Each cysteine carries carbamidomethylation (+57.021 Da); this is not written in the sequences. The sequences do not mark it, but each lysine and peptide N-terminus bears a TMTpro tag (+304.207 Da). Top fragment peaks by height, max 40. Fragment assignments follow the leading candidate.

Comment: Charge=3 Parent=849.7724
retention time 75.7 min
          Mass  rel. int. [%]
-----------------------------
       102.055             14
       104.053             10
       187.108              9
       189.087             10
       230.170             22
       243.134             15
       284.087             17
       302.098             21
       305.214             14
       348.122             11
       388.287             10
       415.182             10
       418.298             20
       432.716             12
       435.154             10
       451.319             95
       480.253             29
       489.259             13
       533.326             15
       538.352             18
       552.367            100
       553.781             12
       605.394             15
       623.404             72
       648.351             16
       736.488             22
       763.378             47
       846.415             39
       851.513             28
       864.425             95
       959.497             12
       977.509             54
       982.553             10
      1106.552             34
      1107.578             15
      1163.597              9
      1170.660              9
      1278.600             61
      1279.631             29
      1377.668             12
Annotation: imm. E at 102.055, imm. M at 104.053, int VS at 187.108, int ST at 189.087, int LE at 243.134, int EGD-H2O at 284.087, int EGD at 302.098, whole tag at 305.214, int TMD at 348.122, int LEGD at 415.182, b(1) at 418.298, int STMD at 435.154, y(1) at 451.319, b(2) at 533.326, y(2) at 552.367, y(3)-H2O at 605.394, y(3) at 623.404, b(3) at 648.351, y(4) at 736.488, b(4) at 763.378, b(5)-H2O at 846.415, y(5) at 851.513, b(5) at 864.425, b(6)-H2O at 959.497, b(6) at 977.509, y(6) at 982.553, b(7) at 1106.552, b(9) at 1278.600, b(10) at 1377.668
First choice: IDDDTLEGDVSTMDLATK (0.99)
PTMs: only the fixed ones
Elemental formula: C95[13C]14H181N21[15N]4O41S
Precursor mass error: +1.4 ppm
Intensity explained: 83%
Precursor neutral mass: 2546.295 Da
Order not fixed by the main ion series: G8-D9, S11-T12

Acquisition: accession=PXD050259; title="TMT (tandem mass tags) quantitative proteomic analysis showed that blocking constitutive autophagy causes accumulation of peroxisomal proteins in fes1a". The sample was prepared from Arabidopsis thaliana. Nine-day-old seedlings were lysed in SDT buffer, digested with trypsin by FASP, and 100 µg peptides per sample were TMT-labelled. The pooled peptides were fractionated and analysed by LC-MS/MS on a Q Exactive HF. Recorded for this sample: material: seedlings; medium: MS solid medium. The protease here was trypsin. Measured on Q Exactive HF (HCD).